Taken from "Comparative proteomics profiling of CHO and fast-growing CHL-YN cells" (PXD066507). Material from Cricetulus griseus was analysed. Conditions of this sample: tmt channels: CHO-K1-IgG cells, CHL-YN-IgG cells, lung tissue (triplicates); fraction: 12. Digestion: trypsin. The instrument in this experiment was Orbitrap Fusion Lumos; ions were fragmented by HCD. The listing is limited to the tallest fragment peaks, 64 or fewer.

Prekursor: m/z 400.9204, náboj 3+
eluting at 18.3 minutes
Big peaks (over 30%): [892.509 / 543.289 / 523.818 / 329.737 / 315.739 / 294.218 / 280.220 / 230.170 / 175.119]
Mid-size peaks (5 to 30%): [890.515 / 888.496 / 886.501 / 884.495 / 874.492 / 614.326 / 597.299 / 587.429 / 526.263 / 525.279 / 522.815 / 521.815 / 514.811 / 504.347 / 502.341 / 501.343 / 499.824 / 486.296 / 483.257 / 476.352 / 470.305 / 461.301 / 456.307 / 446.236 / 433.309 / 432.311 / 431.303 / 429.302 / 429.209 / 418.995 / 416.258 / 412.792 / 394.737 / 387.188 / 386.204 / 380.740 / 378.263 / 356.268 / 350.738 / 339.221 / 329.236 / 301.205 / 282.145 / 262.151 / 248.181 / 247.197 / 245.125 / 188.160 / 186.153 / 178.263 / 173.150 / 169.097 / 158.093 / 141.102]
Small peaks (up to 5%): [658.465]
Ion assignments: 175.119 [y1 +R], 262.151 [y2 +S], 446.236 [y4 +PS], 543.289 [y5 +P], 614.326 [y6 +A], 587.429 [b1 +[TMT6plex]-K[TMT6plex]], 294.218 [b1²⁺], 658.465 [b2 +A], 329.737 [b2²⁺], 378.263 [b3²⁺ +P], 470.305 [b5²⁺ +PS], 158.093 [y1-NH3], 245.125 [y2-NH3], 429.209 [y4-NH3], 525.279 [y5-H2O], 526.263 [y5-NH3], 597.299 [y6-NH3], 461.301 [b5-H2O²⁺], 282.145 [int PPS], 230.170 [whole tag]
Assignment: [TMT6plex]-K[TMT6plex]APPSSR
ID confidence: high
Could also be: none in contention
Molecular formula: C47[13C]8H95N13[15N]2O14
Calculated monoisotopic mass: 1199.7392 Da
Share of listed intensity explained: 45%
Backbone bonds with an ion: 5 of 6
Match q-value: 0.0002
Neutral mass: 1199.739 Da